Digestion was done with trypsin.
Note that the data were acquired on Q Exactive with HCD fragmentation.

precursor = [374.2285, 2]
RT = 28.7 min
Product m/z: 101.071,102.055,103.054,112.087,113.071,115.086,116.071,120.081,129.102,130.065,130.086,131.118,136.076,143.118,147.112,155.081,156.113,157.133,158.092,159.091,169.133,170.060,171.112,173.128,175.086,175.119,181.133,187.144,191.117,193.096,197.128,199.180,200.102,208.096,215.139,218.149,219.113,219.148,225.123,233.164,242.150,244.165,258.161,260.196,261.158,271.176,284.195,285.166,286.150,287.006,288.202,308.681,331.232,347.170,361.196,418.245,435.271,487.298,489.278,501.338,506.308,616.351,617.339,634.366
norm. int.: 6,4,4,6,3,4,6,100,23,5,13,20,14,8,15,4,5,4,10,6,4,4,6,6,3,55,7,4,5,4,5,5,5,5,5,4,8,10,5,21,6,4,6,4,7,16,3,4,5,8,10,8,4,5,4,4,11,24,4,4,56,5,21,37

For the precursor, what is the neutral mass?
From (m/z − 1.00728) × 2 we get 746.442 Da.

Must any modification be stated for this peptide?
None.

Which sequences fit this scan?
AVAAFRL 95%

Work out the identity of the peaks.
288.202 (y2), 435.271 (y3), 506.308 (y4), 171.112 (b2), 242.150 (b3), 616.351 (b6), 308.681 (b6++), 271.176 (y2-NH3), 418.245 (y3-NH3), 489.278 (y4-NH3), 143.118 (a2), 112.087 (R-NH3 immonium), 120.081 (F immonium)

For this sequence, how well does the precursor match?
Against the calculated m/z of 374.2292, the error is -2.0 ppm.

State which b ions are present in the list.
b2, b3 and b6.

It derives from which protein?
Biotin synthase (bioB, P9WPQ7, Mycobacterium tuberculosis), residues 276 to 282.

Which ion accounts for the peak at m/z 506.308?
Ion y4 is the peak at m/z 506.308: the last 4 residues (AFRL), charge 1+.